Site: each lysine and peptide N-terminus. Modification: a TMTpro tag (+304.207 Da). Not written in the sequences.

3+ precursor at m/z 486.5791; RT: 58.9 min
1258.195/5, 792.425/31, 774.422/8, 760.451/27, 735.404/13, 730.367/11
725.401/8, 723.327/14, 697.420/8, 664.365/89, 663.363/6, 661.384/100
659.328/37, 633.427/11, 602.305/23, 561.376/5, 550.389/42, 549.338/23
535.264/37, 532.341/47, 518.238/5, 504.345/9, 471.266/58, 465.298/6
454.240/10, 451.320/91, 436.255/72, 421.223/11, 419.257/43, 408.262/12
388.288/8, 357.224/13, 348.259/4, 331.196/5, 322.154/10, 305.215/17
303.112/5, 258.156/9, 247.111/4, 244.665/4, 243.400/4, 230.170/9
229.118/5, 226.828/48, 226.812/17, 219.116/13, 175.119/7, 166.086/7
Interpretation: MLDAGMNVM[Oxidation]R
Probability: 99%
Other candidates: none
Elemental formula: C53[13C]7H105N15[15N]2O18S3 | Precursor mass error: -0.4 ppm | Cleavages seen: 9 of 9
Fragment assignments:
175.119  y1
258.156  y2-64
303.112  internal GMN
305.215  whole tag
322.154  y2
357.224  y3-64
408.262  a1
421.223  y3
436.255  b1
471.266  y4-64
518.238  y4-17
535.264  y4
549.338  b2
602.305  y5-64
659.328  y6-64
664.365  b3
723.327  y6
730.367  y7-64
735.404  b4
792.425  b5

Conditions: enzyme=trypsin. The instrument was Orbitrap Fusion Lumos.